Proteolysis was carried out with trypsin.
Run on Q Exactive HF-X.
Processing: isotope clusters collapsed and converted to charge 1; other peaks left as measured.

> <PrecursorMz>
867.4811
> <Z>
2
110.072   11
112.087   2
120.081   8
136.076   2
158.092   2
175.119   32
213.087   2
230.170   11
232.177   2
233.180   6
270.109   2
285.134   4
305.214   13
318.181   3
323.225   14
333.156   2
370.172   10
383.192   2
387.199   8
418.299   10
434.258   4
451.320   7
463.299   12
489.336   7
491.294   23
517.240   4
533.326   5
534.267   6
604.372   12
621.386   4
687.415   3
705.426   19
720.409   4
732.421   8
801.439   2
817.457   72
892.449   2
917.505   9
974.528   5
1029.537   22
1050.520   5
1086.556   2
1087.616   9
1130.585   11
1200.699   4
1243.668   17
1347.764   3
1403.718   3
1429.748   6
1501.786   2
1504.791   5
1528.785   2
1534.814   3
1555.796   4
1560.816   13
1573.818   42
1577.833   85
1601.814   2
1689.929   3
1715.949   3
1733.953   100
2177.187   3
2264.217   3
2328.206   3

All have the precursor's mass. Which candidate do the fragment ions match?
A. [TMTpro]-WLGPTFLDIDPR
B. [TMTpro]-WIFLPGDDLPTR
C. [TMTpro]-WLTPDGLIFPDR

Pick C, [TMTpro]-WLTPDGLIFPDR.

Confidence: very high
Peak annotations: 175.119: y1 +R, 387.199: y3 +PD, 534.267: y4 +F, 817.457: y7 +GLI, 1029.537: y9 +PD, 1130.585: y10 +T, 1243.668: y11 +L, 491.294: b1 +[TMTpro]-W, 604.372: b2 +L, 705.426: b3 +T, 917.505: b5 +PD, 974.528: b6 +G, 1087.616: b7 +L, 1200.699: b8 +I, 1347.764: b9 +F, 158.092: y1-NH3, 370.172: y3-NH3, 517.240: y4-NH3, 687.415: b3-H2O, 463.299: a1, 1733.953: precursor, 213.087: internal PD, 270.109: internal PDG, 383.192: internal PDGL, 112.087: imm(R-NH3), 120.081: imm(F), 305.214: cleaved tag